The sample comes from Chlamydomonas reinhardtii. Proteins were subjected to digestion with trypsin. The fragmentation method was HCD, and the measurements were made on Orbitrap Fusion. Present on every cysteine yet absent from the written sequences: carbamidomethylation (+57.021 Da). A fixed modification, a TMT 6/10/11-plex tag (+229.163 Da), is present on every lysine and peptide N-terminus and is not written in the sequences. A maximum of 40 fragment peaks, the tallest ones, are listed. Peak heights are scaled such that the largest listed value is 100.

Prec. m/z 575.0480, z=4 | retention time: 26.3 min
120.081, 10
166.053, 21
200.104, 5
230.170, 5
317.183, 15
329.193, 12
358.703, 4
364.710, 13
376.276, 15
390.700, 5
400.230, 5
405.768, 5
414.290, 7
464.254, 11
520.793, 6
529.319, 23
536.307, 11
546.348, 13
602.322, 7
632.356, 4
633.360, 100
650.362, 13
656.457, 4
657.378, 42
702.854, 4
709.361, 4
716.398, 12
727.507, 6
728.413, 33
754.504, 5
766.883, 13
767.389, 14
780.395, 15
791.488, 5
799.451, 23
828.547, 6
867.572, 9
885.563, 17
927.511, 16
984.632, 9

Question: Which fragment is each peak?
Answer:
376.276 y1
536.307 y2
633.360 y3
317.183 y3++
780.395 y4
390.700 y4++
414.290 b2
529.319 b3
657.378 b4
728.413 b5
799.451 b6
927.511 b7
716.398 y4-CH4SO
358.703 y4-CH4SO++
200.104 int QA
120.081 imm F
230.170 tag ion

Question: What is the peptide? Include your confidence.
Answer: ALDQAAQFENSIM(+15.99)PCK
Confidence: very high

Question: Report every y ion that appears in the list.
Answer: y1, y2, y3 and y4.